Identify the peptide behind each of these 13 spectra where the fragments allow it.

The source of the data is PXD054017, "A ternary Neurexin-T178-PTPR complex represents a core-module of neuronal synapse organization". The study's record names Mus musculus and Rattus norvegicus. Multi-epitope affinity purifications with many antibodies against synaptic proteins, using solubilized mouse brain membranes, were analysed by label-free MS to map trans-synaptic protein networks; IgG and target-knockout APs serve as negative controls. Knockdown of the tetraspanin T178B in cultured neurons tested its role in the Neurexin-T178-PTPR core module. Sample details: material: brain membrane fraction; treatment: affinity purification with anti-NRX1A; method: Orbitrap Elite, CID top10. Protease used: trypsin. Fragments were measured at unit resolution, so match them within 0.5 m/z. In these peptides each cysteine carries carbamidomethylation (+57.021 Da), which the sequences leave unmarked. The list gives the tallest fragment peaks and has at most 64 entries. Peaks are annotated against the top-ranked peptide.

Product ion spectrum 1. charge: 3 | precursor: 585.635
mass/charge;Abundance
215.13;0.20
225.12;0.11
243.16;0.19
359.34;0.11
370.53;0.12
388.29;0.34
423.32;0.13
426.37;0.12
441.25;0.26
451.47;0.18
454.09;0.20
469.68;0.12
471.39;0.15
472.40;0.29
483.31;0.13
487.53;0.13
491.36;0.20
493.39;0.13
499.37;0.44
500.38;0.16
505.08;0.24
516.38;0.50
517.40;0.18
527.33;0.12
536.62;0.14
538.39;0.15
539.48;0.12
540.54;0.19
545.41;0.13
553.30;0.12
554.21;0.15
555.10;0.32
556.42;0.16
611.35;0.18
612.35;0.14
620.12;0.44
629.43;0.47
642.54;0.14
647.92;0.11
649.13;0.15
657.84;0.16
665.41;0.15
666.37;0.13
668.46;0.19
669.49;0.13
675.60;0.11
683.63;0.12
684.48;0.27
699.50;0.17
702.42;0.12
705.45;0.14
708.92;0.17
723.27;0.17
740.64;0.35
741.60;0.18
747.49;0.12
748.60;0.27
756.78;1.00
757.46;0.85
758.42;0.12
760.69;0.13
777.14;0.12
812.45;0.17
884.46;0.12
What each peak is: 388.29 y3 | 516.38 y4 | 629.43 y5 | 757.46 y6 | 472.40 y8 2+ | 657.84 y12 2+ | 756.78 y14 2+ | 243.16 b2 | 441.25 b4 | 812.45 b8 | 620.12 b12 2+ | 684.48 b13 2+ | 740.64 b14 2+ | 225.12 b2-H2O | 215.13 a2 | 527.33 a6 | 555.10 b11-H2O 2+ or b6 | 517.40 y4 isotope | 758.42 y6 isotope
Rank 1: ELPTGGQEGEQLQLQK, almost certain
Matched intensity: 47% | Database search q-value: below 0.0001 | Protein: Synaptosomal-associated protein 47 (Snap47, Q8R570)

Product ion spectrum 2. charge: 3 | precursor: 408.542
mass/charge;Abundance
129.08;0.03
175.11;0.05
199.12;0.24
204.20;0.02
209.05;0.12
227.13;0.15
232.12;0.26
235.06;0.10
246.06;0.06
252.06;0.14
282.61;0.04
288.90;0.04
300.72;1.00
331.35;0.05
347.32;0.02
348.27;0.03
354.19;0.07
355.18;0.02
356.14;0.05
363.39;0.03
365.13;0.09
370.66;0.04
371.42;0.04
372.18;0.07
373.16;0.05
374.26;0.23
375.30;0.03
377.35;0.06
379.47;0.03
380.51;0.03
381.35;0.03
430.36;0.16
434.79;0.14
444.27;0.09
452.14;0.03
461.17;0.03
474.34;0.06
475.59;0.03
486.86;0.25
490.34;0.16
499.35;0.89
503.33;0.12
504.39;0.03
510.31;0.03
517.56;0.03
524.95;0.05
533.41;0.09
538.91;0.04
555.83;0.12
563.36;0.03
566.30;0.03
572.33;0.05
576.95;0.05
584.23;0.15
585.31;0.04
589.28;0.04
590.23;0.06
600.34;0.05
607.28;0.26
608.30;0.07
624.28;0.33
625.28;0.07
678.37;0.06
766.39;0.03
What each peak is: 175.11 y1 | 374.26 y3 | 503.33 y4 | 600.34 y5 | 300.72 y5 2+ | 430.36 y8 2+ | 486.86 y9 2+ | 252.06 b2 | 365.13 b3 | 452.14 b4 | 624.28 b6 | 235.06 b2-NH3 | 607.28 b6-NH3 | 375.30 y3 isotope | 504.39 y4 isotope | 608.30 b6-NH3 isotope | 625.28 b6 isotope
Rank 1: NHISGDPEKAR, about even; NHLSGDPEKAR, about even

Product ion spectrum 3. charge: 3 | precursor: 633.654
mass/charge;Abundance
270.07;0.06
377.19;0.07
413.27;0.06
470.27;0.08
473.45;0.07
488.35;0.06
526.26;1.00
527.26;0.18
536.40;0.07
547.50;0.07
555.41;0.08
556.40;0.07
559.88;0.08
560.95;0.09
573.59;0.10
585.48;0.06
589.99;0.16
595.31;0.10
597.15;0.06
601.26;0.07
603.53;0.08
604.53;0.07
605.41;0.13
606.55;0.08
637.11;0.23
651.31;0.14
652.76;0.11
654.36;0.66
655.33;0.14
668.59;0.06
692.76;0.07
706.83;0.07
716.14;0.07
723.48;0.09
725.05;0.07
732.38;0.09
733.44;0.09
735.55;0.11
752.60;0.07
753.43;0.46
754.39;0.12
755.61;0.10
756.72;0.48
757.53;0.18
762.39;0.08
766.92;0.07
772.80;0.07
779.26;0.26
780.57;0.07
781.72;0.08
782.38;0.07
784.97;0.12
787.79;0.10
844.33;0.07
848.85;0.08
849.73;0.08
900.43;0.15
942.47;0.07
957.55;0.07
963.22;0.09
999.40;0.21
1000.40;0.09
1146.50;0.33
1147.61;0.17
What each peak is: 526.26 y5 | 654.36 y6 | 753.43 y7 | 377.19 y7 2+ | 957.55 y9 | 560.95 y10 2+ | 706.83 y12 2+ | 488.35 b4 | 651.31 b5 | 779.26 b6 | 942.47 b7 | 999.40 b8 | 1146.50 b9 | 573.59 b9 2+ | 762.39 b6-NH3 | 470.27 b4-H2O or y9-H2O 2+ | 900.43 y8 or y15 2+ | 527.26 y5 isotope | 655.33 y6 isotope | 754.39 y7 isotope | 1000.40 b8 isotope | 1147.61 b9 isotope
Rank 1: VTTWYQYGFVQPQGPK, almost certain
Matched intensity: 53% | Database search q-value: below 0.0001

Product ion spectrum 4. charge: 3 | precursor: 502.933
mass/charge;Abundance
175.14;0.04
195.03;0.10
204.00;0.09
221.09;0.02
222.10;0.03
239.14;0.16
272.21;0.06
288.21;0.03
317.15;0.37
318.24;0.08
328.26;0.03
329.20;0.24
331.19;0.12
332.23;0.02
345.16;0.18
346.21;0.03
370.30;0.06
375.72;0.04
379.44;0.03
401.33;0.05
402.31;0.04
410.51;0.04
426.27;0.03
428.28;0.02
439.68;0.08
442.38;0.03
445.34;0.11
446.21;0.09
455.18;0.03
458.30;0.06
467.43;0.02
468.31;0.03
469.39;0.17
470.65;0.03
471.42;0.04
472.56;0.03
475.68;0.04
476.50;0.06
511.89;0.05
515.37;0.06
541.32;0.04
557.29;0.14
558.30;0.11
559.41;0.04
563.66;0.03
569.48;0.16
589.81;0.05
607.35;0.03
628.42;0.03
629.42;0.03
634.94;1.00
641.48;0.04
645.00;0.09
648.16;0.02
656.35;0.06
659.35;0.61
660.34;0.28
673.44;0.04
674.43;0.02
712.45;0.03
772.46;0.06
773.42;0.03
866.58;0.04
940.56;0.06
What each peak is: 175.14 y1 | 329.20 y3 | 458.30 y4 | 557.29 y5 | 656.35 y6 | 866.58 y8 | 511.89 y9 2+ | 569.48 y10 2+ | 634.94 y11 2+ | 469.39 y12 3+ | 239.14 b2 | 589.81 b10 2+ | 221.09 b2-H2O
Rank 1: THMDRPLVVEPGR, almost certain
Matched intensity: 37% | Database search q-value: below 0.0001

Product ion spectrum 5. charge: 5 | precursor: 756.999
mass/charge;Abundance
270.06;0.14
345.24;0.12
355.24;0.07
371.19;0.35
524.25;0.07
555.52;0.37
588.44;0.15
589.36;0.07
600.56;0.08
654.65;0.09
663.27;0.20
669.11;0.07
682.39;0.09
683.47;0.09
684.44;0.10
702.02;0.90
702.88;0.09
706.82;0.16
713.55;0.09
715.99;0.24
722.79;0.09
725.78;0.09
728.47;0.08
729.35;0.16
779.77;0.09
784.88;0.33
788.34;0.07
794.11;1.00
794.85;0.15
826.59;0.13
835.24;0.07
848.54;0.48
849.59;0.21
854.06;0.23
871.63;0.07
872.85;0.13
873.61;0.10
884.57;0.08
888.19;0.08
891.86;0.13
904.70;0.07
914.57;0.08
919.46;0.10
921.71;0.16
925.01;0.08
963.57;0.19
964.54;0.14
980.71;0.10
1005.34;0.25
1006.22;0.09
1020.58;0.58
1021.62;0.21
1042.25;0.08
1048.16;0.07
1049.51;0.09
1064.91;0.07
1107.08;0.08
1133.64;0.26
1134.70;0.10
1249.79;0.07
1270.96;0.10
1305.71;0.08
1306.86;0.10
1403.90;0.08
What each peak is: 345.24 y3 | 588.44 y5 | 848.54 y7 | 963.57 y8 | 1020.58 y9 | 1133.64 y10 | 1305.71 y12 | 702.02 y13 2+ | 891.86 y24 3+ | 371.19 b3 | 980.71 b9 | 555.52 b10 2+ | 715.99 b19 3+ | 794.11 b21 3+ | 683.47 y6-H2O | 684.44 y6-NH3 | 589.36 y5 isotope | 849.59 y7 isotope | 964.54 y8 isotope | 1021.62 y9 isotope | 1134.70 y10 isotope
Rank 1: RVDERPVGAEPQYPVRPVVPHPGDIGDFINEGLR, highly likely
Matched intensity: 56% | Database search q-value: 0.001

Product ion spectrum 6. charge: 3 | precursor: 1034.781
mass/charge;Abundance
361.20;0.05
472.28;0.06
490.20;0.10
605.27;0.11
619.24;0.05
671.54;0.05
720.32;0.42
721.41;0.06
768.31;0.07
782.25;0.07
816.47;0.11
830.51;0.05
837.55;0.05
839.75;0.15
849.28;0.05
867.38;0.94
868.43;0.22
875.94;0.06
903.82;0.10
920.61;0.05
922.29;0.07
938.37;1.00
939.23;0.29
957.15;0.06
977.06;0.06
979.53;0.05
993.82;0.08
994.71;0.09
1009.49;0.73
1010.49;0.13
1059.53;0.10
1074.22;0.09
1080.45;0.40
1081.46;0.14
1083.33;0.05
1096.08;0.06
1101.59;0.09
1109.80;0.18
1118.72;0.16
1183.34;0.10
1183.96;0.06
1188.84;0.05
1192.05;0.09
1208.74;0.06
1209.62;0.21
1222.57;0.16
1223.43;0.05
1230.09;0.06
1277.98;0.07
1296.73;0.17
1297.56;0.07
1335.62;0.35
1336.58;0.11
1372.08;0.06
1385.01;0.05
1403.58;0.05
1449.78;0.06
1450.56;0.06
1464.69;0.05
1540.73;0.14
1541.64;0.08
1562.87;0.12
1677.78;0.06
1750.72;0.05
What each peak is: 361.20 y2 | 490.20 y3 | 605.27 y4 | 720.32 y5 | 867.38 y6 | 938.37 y7 | 1009.49 y8 | 1080.45 y9 | 1209.62 y10 | 1296.73 y11 | 1540.73 y13 | 816.47 b7 | 1059.53 b9 | 1222.57 b10 | 1335.62 b11 | 1449.78 b12 | 1562.87 b13 | 782.25 b13 2+ | 1677.78 b14 | 839.75 b14 2+ | 903.82 b15 2+ | 1083.33 b19 2+ | 1118.72 b20 2+ | 1192.05 b21 2+ | 1464.69 b25 2+ | 472.28 y3-H2O | 849.28 y6-H2O | 1750.72 y15-NH3 | 830.51 b14-H2O 2+ | 1074.22 b19-H2O 2+ | 1109.80 b20-H2O 2+ | 1183.34 b21-H2O 2+ | 721.41 y5 isotope | 868.43 y6 isotope | 939.23 y7 isotope | 1010.49 y8 isotope | 1081.46 y9 isotope | 1223.43 b10 isotope | 1297.56 y11 isotope | 1336.58 b11 isotope | 1541.64 y13 isotope
Rank 1: TGDQEERQDYINLDESEAAAFDDEWR, almost certain
Matched intensity: 84% | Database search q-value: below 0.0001

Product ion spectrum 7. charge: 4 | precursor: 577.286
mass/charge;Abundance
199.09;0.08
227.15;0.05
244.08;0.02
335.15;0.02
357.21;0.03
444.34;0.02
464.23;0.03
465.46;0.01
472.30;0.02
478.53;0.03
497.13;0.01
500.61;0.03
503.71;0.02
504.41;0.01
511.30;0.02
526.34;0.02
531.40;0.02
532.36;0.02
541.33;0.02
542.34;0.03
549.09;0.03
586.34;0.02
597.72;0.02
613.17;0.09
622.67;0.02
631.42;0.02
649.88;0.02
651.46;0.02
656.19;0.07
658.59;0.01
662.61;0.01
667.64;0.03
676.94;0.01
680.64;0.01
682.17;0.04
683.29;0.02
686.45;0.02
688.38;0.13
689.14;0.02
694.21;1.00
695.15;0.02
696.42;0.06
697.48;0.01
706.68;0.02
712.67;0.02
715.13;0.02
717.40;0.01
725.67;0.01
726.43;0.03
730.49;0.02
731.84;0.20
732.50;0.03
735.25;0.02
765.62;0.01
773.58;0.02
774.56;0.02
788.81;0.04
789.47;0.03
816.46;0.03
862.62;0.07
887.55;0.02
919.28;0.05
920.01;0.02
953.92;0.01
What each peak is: 586.34 y4 | 816.46 y6 | 622.67 y10 2+ | 696.42 y11 2+ | 788.81 y13 2+ | 862.62 y14 2+ | 919.28 y15 2+ | 613.17 y15 3+ | 694.21 y17 3+ | 731.84 y18 3+ | 227.15 b2 | 199.09 a2
Rank 1: LLNELFGKFDELATENHCR, almost certain
Matched intensity: 59% | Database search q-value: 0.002

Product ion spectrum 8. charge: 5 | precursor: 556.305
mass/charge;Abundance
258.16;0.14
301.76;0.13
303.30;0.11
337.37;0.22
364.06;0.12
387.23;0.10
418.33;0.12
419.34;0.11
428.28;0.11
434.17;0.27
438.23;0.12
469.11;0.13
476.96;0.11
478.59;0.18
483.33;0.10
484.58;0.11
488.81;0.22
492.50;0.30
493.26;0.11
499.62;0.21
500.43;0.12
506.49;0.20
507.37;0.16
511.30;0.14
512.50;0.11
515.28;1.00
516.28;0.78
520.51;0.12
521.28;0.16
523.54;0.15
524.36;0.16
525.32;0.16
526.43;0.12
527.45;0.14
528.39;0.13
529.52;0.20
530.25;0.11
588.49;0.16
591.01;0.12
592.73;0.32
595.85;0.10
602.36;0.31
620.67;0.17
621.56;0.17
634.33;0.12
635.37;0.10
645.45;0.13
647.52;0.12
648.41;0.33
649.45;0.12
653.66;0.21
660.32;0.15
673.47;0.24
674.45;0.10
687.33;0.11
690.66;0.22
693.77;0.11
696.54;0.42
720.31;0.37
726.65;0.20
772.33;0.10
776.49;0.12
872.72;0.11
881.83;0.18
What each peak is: 303.30 y2 | 418.33 y3 | 515.28 y4 | 602.36 y5 | 673.47 y6 | 726.65 y14 2+ | 592.73 y17 3+ | 438.23 b4-H2O | 674.45 y6 isotope
Rank 1: EPTQKPSPHPVKPLTAAPVEASPDRK, highly likely
Matched intensity: 21% | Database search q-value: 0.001

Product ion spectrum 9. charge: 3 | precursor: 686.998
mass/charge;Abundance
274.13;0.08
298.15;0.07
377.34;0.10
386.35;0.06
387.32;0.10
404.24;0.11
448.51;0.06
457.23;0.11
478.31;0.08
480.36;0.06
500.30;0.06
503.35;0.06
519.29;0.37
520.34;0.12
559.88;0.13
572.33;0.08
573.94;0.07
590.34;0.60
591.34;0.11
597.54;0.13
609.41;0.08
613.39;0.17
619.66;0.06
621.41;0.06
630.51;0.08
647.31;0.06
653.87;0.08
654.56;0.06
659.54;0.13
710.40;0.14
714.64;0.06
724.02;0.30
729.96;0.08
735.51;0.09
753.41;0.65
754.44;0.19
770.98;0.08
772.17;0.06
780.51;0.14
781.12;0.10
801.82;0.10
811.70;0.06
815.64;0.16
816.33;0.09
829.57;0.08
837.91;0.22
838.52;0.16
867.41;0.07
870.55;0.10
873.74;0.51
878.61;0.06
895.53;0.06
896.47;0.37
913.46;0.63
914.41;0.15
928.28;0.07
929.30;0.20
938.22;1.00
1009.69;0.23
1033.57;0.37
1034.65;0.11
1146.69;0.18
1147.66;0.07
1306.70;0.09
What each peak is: 404.24 y3 | 519.29 y4 | 590.34 y5 | 753.41 y6 | 377.34 y6 2+ | 913.46 y7 | 457.23 y7 2+ | 659.54 y10 2+ | 724.02 y11 2+ | 780.51 y12 2+ | 837.91 y13 2+ | 873.74 y14 2+ | 938.22 y15 2+ | 500.30 b5 | 613.39 b6 | 870.55 b8 | 1033.57 b9 | 1146.69 b10 | 573.94 b10 2+ | 1306.70 b11 | 653.87 b11 2+ | 735.51 b12 2+ | 770.98 b13 2+ | 386.35 y3-H2O | 387.32 y3-NH3 | 572.33 y5-H2O | 895.53 y7-H2O | 520.34 y4 isotope | 591.34 y5 isotope | 754.44 y6 isotope | 914.41 y7 isotope | 1034.65 b9 isotope | 1147.66 b10 isotope
Rank 1: AIEADIEKYICYADQTR, almost certain
Matched intensity: 70% | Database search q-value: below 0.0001

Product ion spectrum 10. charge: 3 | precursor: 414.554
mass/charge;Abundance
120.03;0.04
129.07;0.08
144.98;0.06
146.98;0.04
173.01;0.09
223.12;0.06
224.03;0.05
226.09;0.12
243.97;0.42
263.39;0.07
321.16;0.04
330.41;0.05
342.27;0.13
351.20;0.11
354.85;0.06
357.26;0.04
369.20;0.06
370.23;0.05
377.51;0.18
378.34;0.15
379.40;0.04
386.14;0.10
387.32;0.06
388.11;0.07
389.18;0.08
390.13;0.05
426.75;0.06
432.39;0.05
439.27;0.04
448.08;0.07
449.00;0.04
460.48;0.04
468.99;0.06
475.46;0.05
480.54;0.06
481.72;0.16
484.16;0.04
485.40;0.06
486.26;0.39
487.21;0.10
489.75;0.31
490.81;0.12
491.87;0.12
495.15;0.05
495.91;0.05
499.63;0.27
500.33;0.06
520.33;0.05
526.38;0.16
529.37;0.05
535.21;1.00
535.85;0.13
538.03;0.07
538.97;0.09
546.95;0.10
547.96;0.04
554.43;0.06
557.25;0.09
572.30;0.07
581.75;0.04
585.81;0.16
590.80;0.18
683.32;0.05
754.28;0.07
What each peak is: 146.98 y1 | 243.97 y2 | 572.30 y5 | 535.21 y10 2+ | 585.81 y11 2+ | 173.01 b2 | 484.16 b5 | 499.63 b10 2+ | 226.09 y2-H2O | 526.38 y10-H2O 2+
Rank 1: ATSSHSVAKEPK, almost certain
Matched intensity: 34% | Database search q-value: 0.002

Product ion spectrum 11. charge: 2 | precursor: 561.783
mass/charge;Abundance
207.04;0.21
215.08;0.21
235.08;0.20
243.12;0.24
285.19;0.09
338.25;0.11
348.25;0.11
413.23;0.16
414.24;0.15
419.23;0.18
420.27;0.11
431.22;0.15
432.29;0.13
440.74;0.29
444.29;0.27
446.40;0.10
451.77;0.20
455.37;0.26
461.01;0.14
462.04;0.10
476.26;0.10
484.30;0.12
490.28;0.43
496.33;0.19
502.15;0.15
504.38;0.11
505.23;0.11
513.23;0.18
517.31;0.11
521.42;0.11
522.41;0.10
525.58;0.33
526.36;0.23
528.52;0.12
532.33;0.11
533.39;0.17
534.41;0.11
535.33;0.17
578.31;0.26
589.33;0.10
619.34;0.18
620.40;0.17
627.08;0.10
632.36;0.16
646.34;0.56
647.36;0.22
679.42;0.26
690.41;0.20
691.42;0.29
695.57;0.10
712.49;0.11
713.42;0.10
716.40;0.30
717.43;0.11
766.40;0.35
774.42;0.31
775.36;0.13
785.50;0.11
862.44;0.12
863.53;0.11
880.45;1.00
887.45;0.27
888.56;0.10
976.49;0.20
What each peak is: 431.22 y3 | 578.31 y4 | 679.42 y5 | 766.40 y6 | 880.45 y7 | 440.74 y7 2+ | 505.23 y8 2+ | 243.12 b2 | 444.29 b4 | 976.49 b8 | 413.23 y3-H2O | 862.44 y7-H2O | 215.08 a2
Rank 1: LENSTFFHK, almost certain
Matched intensity: 30% | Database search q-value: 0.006

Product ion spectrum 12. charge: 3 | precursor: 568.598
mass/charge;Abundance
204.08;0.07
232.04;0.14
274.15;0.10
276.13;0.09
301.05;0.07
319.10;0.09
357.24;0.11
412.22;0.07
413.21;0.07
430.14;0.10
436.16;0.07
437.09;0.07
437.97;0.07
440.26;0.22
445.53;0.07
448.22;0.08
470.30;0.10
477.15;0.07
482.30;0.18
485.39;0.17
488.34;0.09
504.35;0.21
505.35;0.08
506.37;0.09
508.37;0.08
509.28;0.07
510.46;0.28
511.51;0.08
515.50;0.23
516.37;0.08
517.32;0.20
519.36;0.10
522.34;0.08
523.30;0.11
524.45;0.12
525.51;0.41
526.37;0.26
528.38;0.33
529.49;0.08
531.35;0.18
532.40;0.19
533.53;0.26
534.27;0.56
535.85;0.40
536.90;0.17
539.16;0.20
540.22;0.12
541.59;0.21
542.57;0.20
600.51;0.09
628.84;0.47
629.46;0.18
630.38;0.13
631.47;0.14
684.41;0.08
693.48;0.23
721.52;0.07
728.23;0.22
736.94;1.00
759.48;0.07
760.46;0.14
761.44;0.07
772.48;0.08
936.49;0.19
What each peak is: 485.39 y10 2+ | 535.85 y11 2+ | 600.51 y12 2+ | 628.84 y13 2+ | 693.48 y14 2+ | 736.94 y15 2+ | 772.48 y16 2+ | 515.50 y16 3+ | 232.04 b2 | 319.10 b3 | 448.22 b4 | 539.16 b11 2+ | 482.30 y4-NH3 | 684.41 y14-H2O 2+ | 301.05 b3-H2O | 430.14 b4-H2O | 204.08 a2
Rank 1: CASEGETPSASGAARPR, almost certain
Matched intensity: 35% | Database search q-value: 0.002 | Protein: Beta-1,3-galactosyltransferase 6 (B3galt6, Q91Z92)

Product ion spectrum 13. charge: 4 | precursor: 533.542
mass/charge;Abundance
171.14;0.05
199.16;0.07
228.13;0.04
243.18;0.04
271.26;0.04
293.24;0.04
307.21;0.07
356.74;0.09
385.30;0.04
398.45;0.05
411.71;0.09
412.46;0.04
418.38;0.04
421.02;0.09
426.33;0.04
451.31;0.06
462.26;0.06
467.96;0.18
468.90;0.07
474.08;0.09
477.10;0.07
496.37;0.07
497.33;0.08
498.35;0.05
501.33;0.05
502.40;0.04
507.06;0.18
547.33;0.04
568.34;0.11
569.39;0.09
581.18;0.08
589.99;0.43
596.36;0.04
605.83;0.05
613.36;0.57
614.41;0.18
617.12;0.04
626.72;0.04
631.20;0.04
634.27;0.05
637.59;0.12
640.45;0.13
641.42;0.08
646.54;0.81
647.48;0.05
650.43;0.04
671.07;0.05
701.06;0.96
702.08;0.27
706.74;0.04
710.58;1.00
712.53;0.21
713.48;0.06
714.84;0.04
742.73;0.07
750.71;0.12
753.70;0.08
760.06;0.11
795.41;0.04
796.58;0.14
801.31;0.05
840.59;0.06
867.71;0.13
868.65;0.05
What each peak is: 418.38 y4 | 547.33 y5 | 589.99 y10 2+ | 646.54 y11 2+ | 710.58 y12 2+ | 474.08 y12 3+ | 760.06 y13 2+ | 507.06 y13 3+ | 385.30 b3 | 613.36 b5 | 712.53 b6 | 356.74 b6 2+ | 840.59 b7 | 421.02 b7 2+ | 637.59 y11-H2O 2+ | 614.41 b5 isotope | 713.48 b6 isotope
Rank 1: KQQEVVQIDQFLKETAAR, almost certain
Matched intensity: 50% | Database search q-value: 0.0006